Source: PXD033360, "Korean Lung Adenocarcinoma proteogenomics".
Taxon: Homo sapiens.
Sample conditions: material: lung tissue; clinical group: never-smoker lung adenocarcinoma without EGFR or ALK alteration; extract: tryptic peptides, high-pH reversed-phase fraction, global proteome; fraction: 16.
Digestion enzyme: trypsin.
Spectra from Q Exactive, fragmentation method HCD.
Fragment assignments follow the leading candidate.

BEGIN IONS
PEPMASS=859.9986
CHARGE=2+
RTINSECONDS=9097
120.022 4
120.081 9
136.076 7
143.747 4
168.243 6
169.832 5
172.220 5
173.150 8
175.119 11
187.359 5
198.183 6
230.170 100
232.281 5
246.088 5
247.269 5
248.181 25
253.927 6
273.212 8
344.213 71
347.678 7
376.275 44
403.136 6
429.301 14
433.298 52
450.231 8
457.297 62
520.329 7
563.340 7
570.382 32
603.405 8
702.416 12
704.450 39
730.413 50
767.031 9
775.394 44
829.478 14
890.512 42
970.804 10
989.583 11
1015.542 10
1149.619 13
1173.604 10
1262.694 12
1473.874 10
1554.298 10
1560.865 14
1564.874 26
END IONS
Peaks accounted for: y1 +K(+229.16) 376.28, y2 +G 433.30, y4 +GI 603.41, y5 +T 704.45, y7 +GE 890.51, y8 +V 989.58, y9 +C(+57.02) 1149.62, y10 +L 1262.69, b1 +(+229.16)-N 344.21, b2 +I 457.30, b3 +L 570.38, b4 +C(+57.02) 730.41, b5 +V 829.48, b7 +GE 1015.54, b9 +TG 1173.60, a2 429.30, a4 702.42, cleaved tag 230.17
Likeliest peptide: (+229.16)-NILC(+57.02)VGETGIGK(+229.16), probability 75%; or (+229.16)-NILC(+57.02)VGETGLGK(+229.16), probability 25%
These differ only by I and L, which have the same mass.